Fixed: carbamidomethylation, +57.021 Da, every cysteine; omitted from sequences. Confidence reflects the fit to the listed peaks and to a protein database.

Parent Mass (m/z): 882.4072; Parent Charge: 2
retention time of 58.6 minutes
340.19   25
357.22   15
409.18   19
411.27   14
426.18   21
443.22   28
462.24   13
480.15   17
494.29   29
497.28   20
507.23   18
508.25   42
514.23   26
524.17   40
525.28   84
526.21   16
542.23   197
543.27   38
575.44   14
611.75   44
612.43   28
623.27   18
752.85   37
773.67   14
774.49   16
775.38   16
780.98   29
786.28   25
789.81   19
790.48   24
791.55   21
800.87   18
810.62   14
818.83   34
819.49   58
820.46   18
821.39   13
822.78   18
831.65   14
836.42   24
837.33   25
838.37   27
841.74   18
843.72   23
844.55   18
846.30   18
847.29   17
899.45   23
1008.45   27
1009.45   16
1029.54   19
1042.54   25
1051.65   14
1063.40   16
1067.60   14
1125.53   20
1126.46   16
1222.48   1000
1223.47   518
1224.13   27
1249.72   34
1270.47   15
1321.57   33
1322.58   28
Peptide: ANQEVPPELYEMMGR (very high, 99%)
Modified residues: none
Molecular formula: C75H118N20O25S2
Calculated monoisotopic mass: 1762.8018 Da
Mass error: -1.1 ppm
Bond coverage: 6 of 14
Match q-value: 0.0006
Order taken from the database: A1-E4, P6-E8, M12-R15
Peak labels: b4-NH3 = 426.18; b4 = 443.22; y4 = 494.29; a5 = 514.23; b5-H2O = 524.17; b5-NH3 = 525.28; b5-NH3 M+1 = 526.21; b5 = 542.23; b5 M+1 = 543.27; y10²⁺ = 611.75; y5 = 623.27; y6 = 786.28; a8 = 837.33; y7 = 899.45; y10 = 1222.48; y10 M+1 = 1223.47; y11 = 1321.57; y11 M+1 = 1322.58

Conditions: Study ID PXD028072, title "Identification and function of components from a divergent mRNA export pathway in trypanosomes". Sample source (organism): Trypanosoma cruzi Dm28c. Experimental condition: strain: Dm28c; treatment: pull-down bait TcSub2. Proteins were proteolysed with trypsin. Mass spectrometer used: LTQ Orbitrap XL ETD. Low-resolution MS/MS; allow 0.5 m/z on fragment masses.